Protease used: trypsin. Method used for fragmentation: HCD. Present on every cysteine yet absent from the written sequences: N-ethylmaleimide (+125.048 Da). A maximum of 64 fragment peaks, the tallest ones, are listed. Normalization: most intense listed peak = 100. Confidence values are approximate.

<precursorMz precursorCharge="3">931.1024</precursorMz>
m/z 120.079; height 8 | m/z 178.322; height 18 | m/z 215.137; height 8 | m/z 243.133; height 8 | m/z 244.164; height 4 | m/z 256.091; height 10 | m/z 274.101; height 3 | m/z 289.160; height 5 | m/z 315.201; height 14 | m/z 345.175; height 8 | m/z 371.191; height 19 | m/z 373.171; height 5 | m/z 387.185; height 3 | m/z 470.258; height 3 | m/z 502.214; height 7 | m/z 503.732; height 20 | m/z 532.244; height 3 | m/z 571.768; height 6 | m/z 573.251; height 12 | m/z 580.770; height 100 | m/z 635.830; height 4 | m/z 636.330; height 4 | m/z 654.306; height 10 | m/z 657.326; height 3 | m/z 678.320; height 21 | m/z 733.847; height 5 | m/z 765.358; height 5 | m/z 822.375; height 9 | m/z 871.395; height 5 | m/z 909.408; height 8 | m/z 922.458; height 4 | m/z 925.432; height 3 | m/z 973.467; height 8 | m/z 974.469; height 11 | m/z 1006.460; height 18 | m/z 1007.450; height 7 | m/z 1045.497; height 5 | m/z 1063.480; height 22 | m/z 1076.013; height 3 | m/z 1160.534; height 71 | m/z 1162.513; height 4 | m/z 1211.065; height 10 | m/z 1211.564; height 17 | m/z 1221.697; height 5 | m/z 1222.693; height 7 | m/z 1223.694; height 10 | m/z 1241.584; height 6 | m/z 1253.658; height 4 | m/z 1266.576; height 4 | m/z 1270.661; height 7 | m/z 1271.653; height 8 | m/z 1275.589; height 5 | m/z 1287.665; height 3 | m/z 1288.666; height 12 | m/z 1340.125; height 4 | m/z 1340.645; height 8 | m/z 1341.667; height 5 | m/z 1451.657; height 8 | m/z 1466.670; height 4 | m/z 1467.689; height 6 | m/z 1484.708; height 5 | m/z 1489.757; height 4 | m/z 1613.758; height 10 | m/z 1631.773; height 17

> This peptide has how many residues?
The peptide is 27 residues long.

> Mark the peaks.
  289.160 y3 +GGR
  678.320 y6 +PYE
  765.358 y7 +S
  822.375 y8 +G
  909.408 y9 +S
  1006.460 y10 +P
  503.732 y10++
  1063.480 y11 +G
  532.244 y11++
  1160.534 y12 +P
  580.770 y12++
  654.306 y13++ +F
  1451.657 y15 +GS
  1211.065 y24++
  243.133 b2 +IE
  371.191 b3 +Q
  470.258 b4 +V
  1241.584 b11
  1340.645 b12 +V
  1484.708 b14 +GS
  1631.773 b15 +F
  571.768 y12-H2O++
  1266.576 y25-NH3++
  1467.689 b14-NH3
  733.847 b14-H2O++
  1613.758 b15-H2O
  215.137 a2
  925.432 precursor-NH3+++
  373.171 internal GDSL
  120.079 imm. F
  1211.564 y24++ isotope

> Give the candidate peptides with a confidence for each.
IEQVGDSLDHFVGSFPGPSGSPYEGGR
Confidence in the match: secure, 99%

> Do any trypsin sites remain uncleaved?
No missed cleavages.

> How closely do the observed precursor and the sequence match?
The theoretical m/z is 931.1035, which gives an error of -1.1 ppm.

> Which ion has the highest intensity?
Peak m/z 580.770 -> y12++: the last 12 residues (PGPSGSPYEGGR), charge 2+.

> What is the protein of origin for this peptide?
Ubiquitin-conjugating enzyme/RWD-like protein (AAT19DRAFT_9901, A0A2T0A1A1, Rhodotorula toruloides), residues 26 to 52 (not unique: other genes encoding it, 3).